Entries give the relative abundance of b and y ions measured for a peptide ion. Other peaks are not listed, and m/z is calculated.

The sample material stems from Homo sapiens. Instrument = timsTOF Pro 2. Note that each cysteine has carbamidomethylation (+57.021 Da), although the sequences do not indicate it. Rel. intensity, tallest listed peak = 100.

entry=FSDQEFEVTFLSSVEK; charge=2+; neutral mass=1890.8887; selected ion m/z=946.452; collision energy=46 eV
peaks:
  '375.224' '74' (y3)
  '462.256' '100' (y4)
  '549.288' '53' (y5)
  '607.236' '56' (b5)
  '754.304' '8' (b6)
  '809.440' '26' (y7)
  '883.347' '8' (b7)
  '910.488' '47' (y8)
  '1009.556' '53' (y9)
  '1138.599' '32' (y10)
  '1285.667' '54' (y11)
  '1343.615' '55' (b11)
  '1414.710' '39' (y12)
  '1542.769' '38' (y13)
$$$$

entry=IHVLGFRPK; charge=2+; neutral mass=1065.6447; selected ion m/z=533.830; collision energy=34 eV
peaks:
  '244.166' '13' (y2)
  '251.150' '52' (b2)
  '350.219' '15' (b3)
  '400.267' '5' (y3)
  '463.303' '7' (b4)
  '520.324' '7' (b5)
  '547.335' '8' (y4)
  '604.357' '42' (y5)
  '667.393' '10' (b6)
  '717.441' '100' (y6)
  '816.509' '90' (y7)
  '823.494' '7' (b7)
  '953.568' '11' (y8)
$$$$

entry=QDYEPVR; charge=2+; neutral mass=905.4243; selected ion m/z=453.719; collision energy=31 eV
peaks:
  '274.187' '37' (y2)
  '371.240' '100' (y3)
  '407.156' '16' (b3)
  '500.283' '51' (y4)
  '663.346' '22' (y5)
  '778.373' '27' (y6)
$$$$

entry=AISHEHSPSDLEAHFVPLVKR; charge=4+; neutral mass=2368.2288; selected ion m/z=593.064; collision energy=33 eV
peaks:
  '306.713' '30' (y5²⁺)
  '338.164' '53' (b6²⁺)
  '381.680' '46' (b7²⁺)
  '402.282' '42' (y3)
  '498.311' '62' (y8²⁺)
  '515.366' '32' (y4)
  '531.236' '40' (b10²⁺)
  '538.262' '23' (b5)
  '587.778' '38' (b11²⁺)
  '598.351' '39' (y10²⁺)
  '612.419' '100' (y5)
  '652.299' '35' (b12²⁺)
  '654.893' '36' (y11²⁺)
  '675.321' '24' (b6)
  '711.488' '53' (y6)
  '712.406' '53' (y12²⁺)
  '755.922' '42' (y13²⁺)
  '756.347' '36' (b14²⁺)
  '762.353' '17' (b7)
  '804.449' '33' (y14²⁺)
  '829.882' '53' (b15²⁺)
  '847.965' '48' (y15²⁺)
  '858.556' '50' (y7)
  '981.016' '29' (y17²⁺)
  '995.615' '6' (y8)
  '1066.652' '19' (y9)
  '1174.549' '30' (b11)
  '1195.695' '20' (y10)
  '1303.591' '20' (b12)
  '1374.628' '19' (b13)
  '1607.890' '11' (y14)
$$$$

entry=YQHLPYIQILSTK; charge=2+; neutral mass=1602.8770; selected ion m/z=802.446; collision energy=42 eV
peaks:
  '248.160' '17' (y2)
  '292.129' '39' (b2)
  '335.193' '16' (y3)
  '429.188' '50' (b3)
  '448.277' '21' (y4)
  '542.272' '42' (b4)
  '561.361' '26' (y5)
  '689.419' '18' (y6)
  '802.388' '27' (b6)
  '802.503' '27' (y7)
  '965.567' '15' (y8)
  '1043.531' '18' (b8)
  '1062.619' '100' (y9)
  '1156.615' '15' (b9)
  '1175.703' '14' (y10)
  '1269.699' '19' (b10)
  '1312.762' '15' (y11)
$$$$

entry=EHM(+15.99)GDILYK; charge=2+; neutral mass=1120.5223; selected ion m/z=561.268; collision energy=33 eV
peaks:
  '267.109' '80' (b2)
  '310.176' '64' (y2)
  '423.260' '49' (y3)
  '536.344' '100' (y4)
  '586.193' '94' (b5)
  '651.371' '41' (y5)
  '699.277' '49' (b6)
  '708.393' '59' (y6)
  '812.361' '52' (b7)
  '855.428' '50' (y7)
  '975.424' '46' (b8)
$$$$

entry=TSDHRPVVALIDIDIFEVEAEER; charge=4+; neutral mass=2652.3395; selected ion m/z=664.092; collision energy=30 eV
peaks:
  '482.254' '66' (b9²⁺)
  '633.284' '100' (y5)
  '652.852' '65' (b12²⁺)
  '709.394' '97' (b13²⁺)
  '732.352' '30' (y6)
  '766.907' '53' (b14²⁺)
  '823.449' '17' (b15²⁺)
  '861.395' '38' (y7)
  '892.464' '39' (b8)
  '961.505' '64' (b17²⁺)
  '1008.463' '38' (y8)
  '1076.585' '51' (b10)
$$$$

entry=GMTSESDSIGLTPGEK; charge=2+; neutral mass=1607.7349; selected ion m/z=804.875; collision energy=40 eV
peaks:
  '290.117' '96' (b3)
  '430.230' '100' (y4)
  '531.277' '59' (y5)
  '593.224' '73' (b6)
  '701.383' '79' (y7)
  '814.467' '47' (y8)
  '1016.526' '44' (y10)
  '1103.558' '12' (y11)
  '1420.680' '12' (y14)
$$$$